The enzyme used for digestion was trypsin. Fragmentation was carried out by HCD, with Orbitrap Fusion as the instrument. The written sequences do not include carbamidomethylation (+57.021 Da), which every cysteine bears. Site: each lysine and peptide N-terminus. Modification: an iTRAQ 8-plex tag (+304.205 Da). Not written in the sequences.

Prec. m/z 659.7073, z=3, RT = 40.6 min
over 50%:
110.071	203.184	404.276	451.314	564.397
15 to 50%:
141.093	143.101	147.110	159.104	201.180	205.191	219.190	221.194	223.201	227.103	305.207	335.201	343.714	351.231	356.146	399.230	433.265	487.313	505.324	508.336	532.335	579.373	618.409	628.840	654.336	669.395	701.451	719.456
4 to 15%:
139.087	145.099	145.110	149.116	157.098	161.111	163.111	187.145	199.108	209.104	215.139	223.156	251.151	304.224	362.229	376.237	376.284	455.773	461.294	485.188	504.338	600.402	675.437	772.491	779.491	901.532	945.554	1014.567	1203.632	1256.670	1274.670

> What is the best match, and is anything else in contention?
1. GAVHQLCQSLAGK (high)

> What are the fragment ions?
immonium H at 110.071; b4^2+ at 335.201; b1 at 362.229; b5^2+ at 399.230; b2 at 433.265; y1 at 451.314; b6^2+ at 455.773; a3 at 504.338; y2 at 508.336; b3 at 532.335; y3 at 579.373; b4 at 669.395; y4-NH3 at 675.437; y5 at 779.491
Looks chimeric with: VTLTPEEEAHLK/3 at m/z 659.05, with b2 at 505.324; y2 at 564.397; b3 at 618.409; b4 at 719.456; y4 at 772.491; y5 at 901.532; b6 at 945.554; b8 at 1203.632; y8 at 1256.670; b9 at 1274.670